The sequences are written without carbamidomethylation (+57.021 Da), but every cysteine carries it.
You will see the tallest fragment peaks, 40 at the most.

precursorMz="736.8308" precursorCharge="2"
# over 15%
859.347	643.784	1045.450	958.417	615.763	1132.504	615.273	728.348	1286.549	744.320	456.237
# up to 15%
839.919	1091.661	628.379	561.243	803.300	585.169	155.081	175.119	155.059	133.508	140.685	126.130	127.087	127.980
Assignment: VSGPSSVDCQGSHR, 99%
Chemical formula: C57H93N21O23S
Error: -0.2 ppm
Explained intensity: 64%
Bonds covered: 8 of 13
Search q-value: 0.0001
Observed mass: 1471.647 Da
Annotated peaks: 127.087 -> internal-GP-CO; 155.081 -> internal-GP; 175.119 -> y1+; 456.237 -> y4+; 615.273 -> y11++; 643.784 -> y12++; 744.320 -> y6+; 859.347 -> y7+; 958.417 -> y8+; 1045.450 -> y9+; 1286.549 -> y12+

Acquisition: The study's record names Spodoptera frugiperda and Trichoplusia ni. Conditions of this sample: strain: High Five; material: cells; extract: tryptic peptides, high pH reversed-phase prefractionated; method: MaxQuant Andromeda peak list, HCD FTMS. The sample was digested using trypsin. Where isotope peaks gave a fragment's charge, it was converted to its singly charged m/z.